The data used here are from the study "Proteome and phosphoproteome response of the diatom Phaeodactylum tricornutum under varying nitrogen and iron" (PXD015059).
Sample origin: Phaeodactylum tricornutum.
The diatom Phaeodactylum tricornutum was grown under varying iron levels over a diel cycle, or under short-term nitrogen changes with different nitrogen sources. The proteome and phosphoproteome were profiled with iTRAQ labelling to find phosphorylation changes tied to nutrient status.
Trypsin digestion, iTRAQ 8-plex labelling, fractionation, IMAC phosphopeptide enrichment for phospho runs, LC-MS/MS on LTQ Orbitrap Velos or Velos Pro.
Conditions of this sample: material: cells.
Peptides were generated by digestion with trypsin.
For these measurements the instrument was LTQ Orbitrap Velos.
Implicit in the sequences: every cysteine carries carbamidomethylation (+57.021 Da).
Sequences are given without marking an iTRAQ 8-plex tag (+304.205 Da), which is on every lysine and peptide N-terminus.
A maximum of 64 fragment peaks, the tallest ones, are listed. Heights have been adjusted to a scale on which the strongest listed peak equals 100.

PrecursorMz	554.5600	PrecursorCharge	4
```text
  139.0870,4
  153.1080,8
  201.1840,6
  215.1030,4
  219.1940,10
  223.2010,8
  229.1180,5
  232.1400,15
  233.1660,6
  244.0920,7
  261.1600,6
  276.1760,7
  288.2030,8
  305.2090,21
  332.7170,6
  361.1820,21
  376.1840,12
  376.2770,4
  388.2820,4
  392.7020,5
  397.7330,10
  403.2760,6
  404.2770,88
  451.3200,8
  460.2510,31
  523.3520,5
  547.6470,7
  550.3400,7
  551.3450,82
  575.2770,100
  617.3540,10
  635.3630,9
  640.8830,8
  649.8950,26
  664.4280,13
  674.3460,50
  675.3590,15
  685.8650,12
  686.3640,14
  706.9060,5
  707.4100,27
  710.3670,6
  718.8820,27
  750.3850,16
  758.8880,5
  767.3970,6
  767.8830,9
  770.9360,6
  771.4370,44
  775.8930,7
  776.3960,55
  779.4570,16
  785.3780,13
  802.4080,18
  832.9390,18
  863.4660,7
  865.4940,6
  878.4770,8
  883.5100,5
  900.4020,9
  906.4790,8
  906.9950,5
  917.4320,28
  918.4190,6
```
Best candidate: VFLDSKDQVDVEGR 0.99
Modified residues: only the fixed ones; Elemental formula: C83[13C]14H159N25[15N]2O31; Backbone bonds with an ion: 12 of 13; Precursor neutral mass: 2214.211 Da; Residues whose order the peaks leave open: G13-R14
Peak labels: internal VD at 215.10; internal LD at 229.12; y2 at 232.14; internal FL-CO at 233.17; internal DQ at 244.09; internal FL at 261.16; whole tag at 305.21; y3 at 361.18; internal FLD at 376.18; y7-H2O 2+ at 392.70; b1 at 404.28; y4 at 460.25; a2 at 523.35; b2 at 551.35; y5 at 575.28; internal DSK-H2O at 617.35; internal DSK at 635.36; b6-H2O 2+ at 640.88; b6 2+ at 649.90; b3 at 664.43; y6 at 674.35; y9 2+ at 675.36; b7 2+ at 707.41; y10-NH3 2+ at 710.37; y10 2+ at 718.88; internal DSKD at 750.39; y11-H2O 2+ at 767.40; y11-NH3 2+ at 767.88; b8 2+ at 771.44; y11 2+ at 776.40; b4 at 779.46; y7-NH3 at 785.38; y7 at 802.41; y12 2+ at 832.94; b10 2+ at 878.48; y8-NH3 at 900.40; y13 2+ at 906.48; y8 at 917.43